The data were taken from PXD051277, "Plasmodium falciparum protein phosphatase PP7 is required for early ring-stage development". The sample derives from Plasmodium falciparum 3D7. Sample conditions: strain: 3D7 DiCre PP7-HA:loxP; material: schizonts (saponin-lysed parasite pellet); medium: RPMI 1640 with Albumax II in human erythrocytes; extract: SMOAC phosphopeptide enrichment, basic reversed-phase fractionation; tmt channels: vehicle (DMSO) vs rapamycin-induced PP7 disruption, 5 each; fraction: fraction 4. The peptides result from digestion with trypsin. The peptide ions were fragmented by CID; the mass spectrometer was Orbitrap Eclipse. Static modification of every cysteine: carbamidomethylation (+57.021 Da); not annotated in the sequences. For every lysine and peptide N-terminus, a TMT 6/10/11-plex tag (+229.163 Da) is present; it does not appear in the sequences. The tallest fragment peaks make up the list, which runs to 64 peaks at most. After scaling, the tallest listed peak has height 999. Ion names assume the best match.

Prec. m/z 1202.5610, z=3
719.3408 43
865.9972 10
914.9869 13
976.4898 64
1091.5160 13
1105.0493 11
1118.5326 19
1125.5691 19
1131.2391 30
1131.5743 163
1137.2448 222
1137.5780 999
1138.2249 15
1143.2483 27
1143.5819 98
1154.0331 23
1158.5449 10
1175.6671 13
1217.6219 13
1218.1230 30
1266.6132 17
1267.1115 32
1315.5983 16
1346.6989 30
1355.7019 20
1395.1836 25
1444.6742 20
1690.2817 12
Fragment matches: y6 976.4898; y7 1091.5160; b5 719.3408; b7 1175.6671; b10^2 914.9869; b16^2 1315.5983; y17-H3PO4^2 1395.1836; b10-H3PO4^2 865.9972; b16-H3PO4^2 1266.6132; b16-H3PO4^2 isotope 1267.1115
Peptide matches:
#1 EASSDKVS(ph)KES(ph)FNEEDNENNEK (confidence 0.60)